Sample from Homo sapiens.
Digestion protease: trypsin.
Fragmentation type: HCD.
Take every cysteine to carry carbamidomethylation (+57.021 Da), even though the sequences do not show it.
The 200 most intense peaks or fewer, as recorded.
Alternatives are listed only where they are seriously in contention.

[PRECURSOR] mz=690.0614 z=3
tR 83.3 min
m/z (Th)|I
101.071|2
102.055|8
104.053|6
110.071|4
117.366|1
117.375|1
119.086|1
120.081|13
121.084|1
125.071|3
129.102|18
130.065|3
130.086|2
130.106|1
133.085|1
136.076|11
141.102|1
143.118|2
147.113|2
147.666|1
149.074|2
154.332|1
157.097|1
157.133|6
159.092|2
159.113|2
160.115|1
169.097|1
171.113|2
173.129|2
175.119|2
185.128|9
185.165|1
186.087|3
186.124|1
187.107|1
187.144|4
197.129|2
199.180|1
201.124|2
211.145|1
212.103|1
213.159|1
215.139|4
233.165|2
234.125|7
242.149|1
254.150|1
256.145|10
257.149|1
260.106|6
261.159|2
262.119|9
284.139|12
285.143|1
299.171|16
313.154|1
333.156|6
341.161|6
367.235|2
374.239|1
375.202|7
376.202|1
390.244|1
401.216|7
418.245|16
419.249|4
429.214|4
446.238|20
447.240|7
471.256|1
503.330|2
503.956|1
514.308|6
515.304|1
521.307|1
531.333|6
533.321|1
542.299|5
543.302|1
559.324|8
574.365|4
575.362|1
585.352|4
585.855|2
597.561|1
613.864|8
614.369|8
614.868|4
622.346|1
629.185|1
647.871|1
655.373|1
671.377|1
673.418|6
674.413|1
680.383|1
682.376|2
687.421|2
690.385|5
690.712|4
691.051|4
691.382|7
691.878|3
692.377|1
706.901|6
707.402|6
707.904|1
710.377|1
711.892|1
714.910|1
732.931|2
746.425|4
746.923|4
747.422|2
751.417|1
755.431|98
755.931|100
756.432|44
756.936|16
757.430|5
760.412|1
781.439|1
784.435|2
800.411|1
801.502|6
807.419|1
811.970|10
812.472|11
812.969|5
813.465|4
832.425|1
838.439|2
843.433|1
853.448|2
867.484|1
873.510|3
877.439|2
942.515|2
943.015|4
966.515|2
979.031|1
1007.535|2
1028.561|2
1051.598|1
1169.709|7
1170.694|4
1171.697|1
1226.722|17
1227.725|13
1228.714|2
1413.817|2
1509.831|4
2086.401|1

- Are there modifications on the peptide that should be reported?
  Nope.

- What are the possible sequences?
  LANFIPWGPASIQVALSRK
Assignment confidence: secure
Next best: -

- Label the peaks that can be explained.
  Q immonium at 101.071; F immonium at 120.081; F immonium M+1 at 121.084; y1-H2O at 129.102; y1-NH3 at 130.086; y1-H2O M+1 at 130.106; int PA-CO at 141.102; int VA-CO at 143.118; y1 at 147.113; a2 at 157.133; W immonium at 159.092; int PA at 169.097; int VA at 171.113; int SI-CO at 173.129; b2 at 185.128; int AN at 186.087; int SI at 201.124; int IP at 211.145; int FI-CO at 233.165; int NF-CO at 234.125; int IQ at 242.149; int PW-CO at 256.145; int PW-CO M+1 at 257.149; int FI at 261.159; int NF at 262.119; int PW at 284.139; int PW M+1 at 285.143; b3 at 299.171; int ANF at 333.156; int PWG at 341.161; int NFI at 375.202; int NFI M+1 at 376.202; y3 at 390.244; a4 at 418.245; a4 M+1 at 419.249; b4-NH3 at 429.214; b4 at 446.238; b4 M+1 at 447.240; y4 at 503.330; b5-NH3 at 542.299; b5-NH3 M+1 at 543.302; b5 at 559.324; y5 at 574.365; y11++ at 585.352; y11++ M+1 at 585.855; y12++ at 613.864; y12++ M+1 at 614.369; y12++ M+2 at 614.868; y13++ at 706.901; y13++ M+1 at 707.402; y13++ M+2 at 707.904; y14-H2O++ at 746.425; y14-NH3++ at 746.923; y14-NH3++ M+1 at 747.422; y14++ at 755.431; y14++ M+1 at 755.931; y14++ M+2 at 756.432; y14++ M+3 at 756.936; y7 at 801.502; y15++ at 811.970; y15++ M+1 at 812.472; y15++ M+2 at 812.969; y15++ M+3 at 813.465; y17++ at 942.515; y17++ M+1 at 943.015; y11 at 1169.709; y12 at 1226.722; y12 M+1 at 1227.725; y14 at 1509.831